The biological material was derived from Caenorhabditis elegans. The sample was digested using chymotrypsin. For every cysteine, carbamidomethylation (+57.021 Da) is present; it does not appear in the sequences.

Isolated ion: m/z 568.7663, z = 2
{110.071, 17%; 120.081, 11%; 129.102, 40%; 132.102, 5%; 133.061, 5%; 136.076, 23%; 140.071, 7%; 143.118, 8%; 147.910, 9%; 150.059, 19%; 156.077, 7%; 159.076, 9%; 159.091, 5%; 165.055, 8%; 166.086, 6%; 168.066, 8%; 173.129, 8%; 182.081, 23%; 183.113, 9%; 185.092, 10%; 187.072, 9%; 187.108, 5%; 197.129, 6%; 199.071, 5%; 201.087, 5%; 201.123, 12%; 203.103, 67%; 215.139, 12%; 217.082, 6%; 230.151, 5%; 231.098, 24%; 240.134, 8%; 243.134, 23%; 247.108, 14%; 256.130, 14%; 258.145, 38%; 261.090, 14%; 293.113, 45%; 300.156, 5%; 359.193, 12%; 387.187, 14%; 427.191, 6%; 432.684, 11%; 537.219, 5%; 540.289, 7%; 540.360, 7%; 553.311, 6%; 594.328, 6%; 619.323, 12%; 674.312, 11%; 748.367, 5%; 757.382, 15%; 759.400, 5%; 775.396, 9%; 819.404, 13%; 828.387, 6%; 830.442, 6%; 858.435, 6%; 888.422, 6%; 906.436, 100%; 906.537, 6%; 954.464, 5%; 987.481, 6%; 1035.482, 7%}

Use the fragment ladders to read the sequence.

The uncharged mass of the precursor at m/z 568.7663 (2+) is 1135.518 Da.

y-ion ladder, read starting at the C-terminus, from H2O plus a proton (19.018):
y1 150.059: +131.041 = M
y(n) 619.323: +469.264 = a gap (residues unknown)
y(n) 748.367: +129.044 = E
y(n) 819.404: +71.037 = A
y(n) 906.436: +87.032 = S
y(n) 1035.482: +129.046 = E
Spacing between the final y ion and MH+: 101.04 = T

From a start of one proton (1.007), the b ions read from the N-terminal end:
b2 231.098: +230.091 = a gap that fits E + T, or M + V (order open)
b(n) 674.312: +443.214 = a gap (residues unknown)
b(n) 858.435: +184.123 = a gap that fits A + L/I (order open)
b(n) 987.481: +129.046 = E
The whole peptide (MH+ - H2O) lies 131.03 above the last b ion, matching M

Across the two ladders, b 674.312 to the complement of y 619.323: 156.10 = R

Reading, N- to C-terminus: TESAER<184.123>EM (unresolved stretches are given as masses).

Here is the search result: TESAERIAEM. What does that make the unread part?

184.123: IA, 184.121 by calculation
Whole peptide: calculated 1135.518 Da, measured 1135.518.

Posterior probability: 99%
Ions assigned: y1 +M (150.06) | y5 (619.32) | y6 +E (748.37) | y7 +A (819.40) | y8 +S (906.44) | y9 +E (1035.48) | b2 +TE (231.10) | b6 (674.31) | b8 +IA (858.44) | b9 +E (987.48) | y2-H2O (261.09) | y8-H2O (888.42) | a2 (203.10) | a8 (830.44)